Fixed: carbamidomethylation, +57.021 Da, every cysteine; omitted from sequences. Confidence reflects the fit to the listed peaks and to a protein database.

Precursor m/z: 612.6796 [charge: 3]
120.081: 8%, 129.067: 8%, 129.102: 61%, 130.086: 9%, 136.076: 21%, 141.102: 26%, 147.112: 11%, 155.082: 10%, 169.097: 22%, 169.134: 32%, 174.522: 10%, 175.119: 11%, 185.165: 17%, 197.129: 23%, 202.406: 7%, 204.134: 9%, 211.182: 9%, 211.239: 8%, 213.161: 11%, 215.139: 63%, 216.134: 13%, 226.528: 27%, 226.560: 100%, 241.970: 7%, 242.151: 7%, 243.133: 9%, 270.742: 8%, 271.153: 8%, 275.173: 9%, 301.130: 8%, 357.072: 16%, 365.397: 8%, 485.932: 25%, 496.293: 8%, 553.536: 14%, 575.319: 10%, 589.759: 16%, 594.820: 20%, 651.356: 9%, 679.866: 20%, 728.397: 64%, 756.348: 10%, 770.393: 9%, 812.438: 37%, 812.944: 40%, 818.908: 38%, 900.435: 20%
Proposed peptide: VLPAPGIAYQQGRPNVR
Match confidence: strong
Chemical formula: C82H134N26O22
Calculated mass: 1835.0166 Da
Explained intensity: 27%
Cleavages seen: 6 of 16
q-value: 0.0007
Source protein: Piwi domain-containing protein (FOMPIDRAFT_1062015, S8DWH4)
Location: 529-545
Precursor neutral mass: 1835.017 Da
Order not shown by the fragments: V1-L2, P3-A4, A8-V16
Fragment matches: {"y1": 175.12, "y10++": 594.82, "y11++": 651.36, "y12++": 679.87, "y13++": 728.40, "y15++": 812.44, "b2": 213.16, "a2": 185.17, "GIA internal": 242.15, "immonium Y": 136.08, "y15++ isotope": 812.94}

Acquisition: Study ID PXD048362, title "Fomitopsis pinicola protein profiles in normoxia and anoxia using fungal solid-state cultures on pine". Organism: Fomitopsis pinicola. Digest: trypsin. Measured on Orbitrap Exploris 480.